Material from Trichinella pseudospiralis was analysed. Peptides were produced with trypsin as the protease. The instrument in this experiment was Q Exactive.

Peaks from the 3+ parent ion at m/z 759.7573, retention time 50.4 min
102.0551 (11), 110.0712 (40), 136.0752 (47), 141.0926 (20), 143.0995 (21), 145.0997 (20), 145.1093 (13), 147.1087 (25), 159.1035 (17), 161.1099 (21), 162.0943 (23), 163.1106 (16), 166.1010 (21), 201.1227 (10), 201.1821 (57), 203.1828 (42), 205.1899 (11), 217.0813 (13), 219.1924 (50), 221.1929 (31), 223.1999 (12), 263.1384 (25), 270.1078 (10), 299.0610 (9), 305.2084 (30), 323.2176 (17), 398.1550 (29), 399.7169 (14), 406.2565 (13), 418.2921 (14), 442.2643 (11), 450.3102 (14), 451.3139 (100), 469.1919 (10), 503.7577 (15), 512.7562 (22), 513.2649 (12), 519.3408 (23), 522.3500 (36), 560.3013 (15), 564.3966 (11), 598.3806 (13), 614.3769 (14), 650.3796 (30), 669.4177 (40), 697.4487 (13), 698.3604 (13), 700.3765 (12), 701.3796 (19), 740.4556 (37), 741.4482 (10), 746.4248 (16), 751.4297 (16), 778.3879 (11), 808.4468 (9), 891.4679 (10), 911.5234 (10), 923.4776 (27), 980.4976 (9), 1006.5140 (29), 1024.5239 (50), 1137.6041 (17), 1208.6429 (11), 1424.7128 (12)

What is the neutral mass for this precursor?
Mass (neutral) 2276.250 Da, computed as (m/z − 1.00728) × 3.

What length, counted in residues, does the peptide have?
16 residues.

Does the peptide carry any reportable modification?
Yes. To report: an iTRAQ 8-plex tag on the N-terminus and an iTRAQ 8-plex tag on K16.

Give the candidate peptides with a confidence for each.
1. [iTRAQ8plex]-TLMTGDTLATDIAFAK[iTRAQ8plex] (secure, 99%)

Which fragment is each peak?
305.2084 = intact tag | 406.2565 = b1 | 451.3139 = y1 | 519.3408 = b2 | 522.3500 = y2 | 650.3796 = b3 | 669.4177 = y3 | 740.4556 = y4 | 751.4297 = b4 | 808.4468 = b5 | 923.4776 = b6 | 1006.5140 = b7-H2O | 1024.5239 = b7 | 1137.6041 = b8 | 1208.6429 = b9 | 1424.7128 = b11

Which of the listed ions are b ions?
b1, b2, b3, b4, b5, b6, b7, b8, b9 and b11.

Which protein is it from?
Phosphoglycolate phosphatase 2 (PGLP2, A0A0V0XVG7), residues 242 to 257.